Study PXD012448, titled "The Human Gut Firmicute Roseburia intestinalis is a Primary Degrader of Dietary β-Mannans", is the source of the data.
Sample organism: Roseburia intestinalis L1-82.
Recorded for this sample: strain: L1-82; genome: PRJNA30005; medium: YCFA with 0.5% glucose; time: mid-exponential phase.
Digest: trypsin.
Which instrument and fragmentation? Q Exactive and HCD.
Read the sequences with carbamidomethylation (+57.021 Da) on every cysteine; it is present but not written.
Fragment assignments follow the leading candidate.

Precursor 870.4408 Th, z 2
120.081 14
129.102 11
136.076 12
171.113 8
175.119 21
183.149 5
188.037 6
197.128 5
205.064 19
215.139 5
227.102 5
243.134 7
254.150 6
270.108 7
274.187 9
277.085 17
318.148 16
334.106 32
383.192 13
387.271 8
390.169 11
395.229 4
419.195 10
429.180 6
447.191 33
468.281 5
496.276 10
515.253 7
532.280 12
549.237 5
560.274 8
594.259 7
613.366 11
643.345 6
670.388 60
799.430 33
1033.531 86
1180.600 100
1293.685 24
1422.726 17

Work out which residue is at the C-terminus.
Arginine, symbol R.

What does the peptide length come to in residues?
15 residues.

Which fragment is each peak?
y1 +R: 175.119
y2 +V: 274.187
y3 +I: 387.271
y5 +PE: 613.366
y6 +G: 670.388
y7 +E: 799.430
y9 +YA: 1033.531
y10 +F: 1180.600
y11 +L: 1293.685
y12 +E: 1422.726
b2 +IG: 171.113
b3 +M[Oxidation]: 318.148
b4 +E: 447.191
b5 +L: 560.274
b3-64: 254.150
b4-64: 383.192
b4-18: 429.180
b5-64: 496.276
b6-64: 643.345
a4: 419.195
a5: 532.280
int(GM[Oxidation]): 205.064
int(EL-28): 215.139
int(PE): 227.102
int(EL): 243.134
int(M[Oxidation]E): 277.085
int(GM[Oxidation]E): 334.106
int(M[Oxidation]EL): 390.169
F immonium: 120.081
Y immonium: 136.076

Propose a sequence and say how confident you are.
1. IGM[Oxidation]ELFYAEGPEIVR 0.99

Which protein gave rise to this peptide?
Orotidine 5'-phosphate decarboxylase (pyrF, C7GD17), residues 33 to 47.

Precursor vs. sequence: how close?
The calculated m/z is 870.4373, so the error is +4.0 ppm.

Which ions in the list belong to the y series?
y1, y2, y3, y5, y6, y7, y9, y10, y11 and y12.

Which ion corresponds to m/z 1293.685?
m/z 1293.685, ion y11, the last 11 residues (LFYAEGPEIVR), charge 1+.